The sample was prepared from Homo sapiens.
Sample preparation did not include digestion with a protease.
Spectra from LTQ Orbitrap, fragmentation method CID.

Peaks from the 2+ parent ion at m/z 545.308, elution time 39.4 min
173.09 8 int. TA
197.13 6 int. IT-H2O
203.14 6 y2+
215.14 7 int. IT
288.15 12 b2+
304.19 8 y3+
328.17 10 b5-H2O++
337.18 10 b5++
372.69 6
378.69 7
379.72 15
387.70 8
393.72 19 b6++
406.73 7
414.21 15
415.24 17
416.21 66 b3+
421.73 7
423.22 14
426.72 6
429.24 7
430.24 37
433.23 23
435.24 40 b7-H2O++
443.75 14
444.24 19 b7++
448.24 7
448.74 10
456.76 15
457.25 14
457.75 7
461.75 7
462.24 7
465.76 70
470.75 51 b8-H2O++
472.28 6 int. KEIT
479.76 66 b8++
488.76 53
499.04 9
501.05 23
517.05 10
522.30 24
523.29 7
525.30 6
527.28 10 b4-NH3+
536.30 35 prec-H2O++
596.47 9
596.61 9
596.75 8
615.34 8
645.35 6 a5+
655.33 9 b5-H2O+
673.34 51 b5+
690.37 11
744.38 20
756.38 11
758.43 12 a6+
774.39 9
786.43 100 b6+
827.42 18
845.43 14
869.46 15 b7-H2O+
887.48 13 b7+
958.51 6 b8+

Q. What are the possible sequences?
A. RMQKEITAL
Certainty: 99%
Competing matches: none found

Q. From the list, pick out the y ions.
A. y2 and y3.

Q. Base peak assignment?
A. m/z 786.43 is due to b6+, that is, the first 6 residues (RMQKEI), charge 1+.

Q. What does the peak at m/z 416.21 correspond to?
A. The ion at m/z 416.21 is b3+, corresponding to the first 3 residues (RMQ), charge 1+.

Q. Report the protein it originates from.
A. Actin, cytoplasmic 2 (ACTG1, P63261), residues 312 to 320 (other genes whose proteins hold it: 6).